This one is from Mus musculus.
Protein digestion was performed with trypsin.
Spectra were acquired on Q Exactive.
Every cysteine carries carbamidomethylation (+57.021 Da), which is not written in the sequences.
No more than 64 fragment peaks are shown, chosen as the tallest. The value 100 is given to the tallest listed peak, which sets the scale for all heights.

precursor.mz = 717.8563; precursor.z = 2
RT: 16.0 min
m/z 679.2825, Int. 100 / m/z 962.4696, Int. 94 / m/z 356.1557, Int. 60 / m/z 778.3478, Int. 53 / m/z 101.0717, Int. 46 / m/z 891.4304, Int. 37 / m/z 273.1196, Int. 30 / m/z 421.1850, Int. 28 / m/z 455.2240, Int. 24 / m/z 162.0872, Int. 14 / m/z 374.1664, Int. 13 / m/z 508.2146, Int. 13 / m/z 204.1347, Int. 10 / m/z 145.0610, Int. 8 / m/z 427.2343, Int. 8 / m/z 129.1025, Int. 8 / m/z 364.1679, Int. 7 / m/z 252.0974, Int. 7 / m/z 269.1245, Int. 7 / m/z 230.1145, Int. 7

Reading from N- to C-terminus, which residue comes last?
Lysine (K)

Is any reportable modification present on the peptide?
Negative.

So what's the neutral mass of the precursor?
1433.698 Da. Working: subtract the proton mass 1.00728 from the m/z, then multiply by 2.

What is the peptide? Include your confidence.
SGQTVALVGNSGCGK
Confidence: 0.99
Other contenders: none in contention

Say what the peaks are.
y7 (679.2825), y10 (962.4696), b4-H2O (356.1557), y8 (778.3478), imm. Q (101.0717), y9 (891.4304), b3 (273.1196), y4 (421.1850), b5-H2O (455.2240), b4 (374.1664), y5 (508.2146), y2 (204.1347), b2 (145.0610), y1-H2O (129.1025), y3 (364.1679), QT internal (230.1145)